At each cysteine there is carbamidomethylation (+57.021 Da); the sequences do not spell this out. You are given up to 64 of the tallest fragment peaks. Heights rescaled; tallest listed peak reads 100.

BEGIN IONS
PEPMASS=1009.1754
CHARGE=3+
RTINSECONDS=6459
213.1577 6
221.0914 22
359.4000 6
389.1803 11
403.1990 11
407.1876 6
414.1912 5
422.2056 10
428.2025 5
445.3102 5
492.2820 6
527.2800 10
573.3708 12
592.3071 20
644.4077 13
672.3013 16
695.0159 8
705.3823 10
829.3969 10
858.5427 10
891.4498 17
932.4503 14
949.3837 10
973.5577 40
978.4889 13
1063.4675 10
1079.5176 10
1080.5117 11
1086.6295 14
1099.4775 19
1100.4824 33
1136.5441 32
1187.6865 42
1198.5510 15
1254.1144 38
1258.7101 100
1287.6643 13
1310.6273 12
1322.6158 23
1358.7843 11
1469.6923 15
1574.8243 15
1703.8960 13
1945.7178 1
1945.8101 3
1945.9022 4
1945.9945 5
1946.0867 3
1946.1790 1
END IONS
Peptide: YGVSITDACIGWEDTVATLDTLAQAVKK, probability 90%
Monoisotopic mass: 3024.5114 Da
Precursor error: -2.3 ppm
Share of listed intensity explained: 24%
Bond coverage: 9 of 27
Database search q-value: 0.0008
Protein's organism: Sordaria macrospora
Measured neutral mass: 3024.504 Da
Marked peaks: 221.0914 (b2), 389.1803 (b4-H2O), 407.1876 (b4), 445.3102 (y4), 573.3708 (y5), 644.4077 (y6), 858.5427 (y8), 973.5577 (y9), 1080.5117 (b10), 1187.6865 (y11), 1945.9945 (y18)
Likely interfering peptide: VINEAPTQVMDIFVFGEGTSGELGLGSMK (3+), giving 213.1577 (b2), 422.2056 (y4), 527.2800 (b5), 592.3071 (y6), 891.4498 (y9), 978.4889 (y10), 1322.6158 (y14), 1469.6923 (y15)

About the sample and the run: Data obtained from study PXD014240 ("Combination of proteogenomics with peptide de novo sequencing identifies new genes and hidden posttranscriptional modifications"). The sample originates from Sordaria macrospora. The sample: strain: R19027 (wild type); genotype: wild type; genome: PRJNA391581; material: mycelium; time: 7 days; medium: BMM liquid medium; method: trypsin digestion, pH 8. Peptides were generated by digestion with trypsin.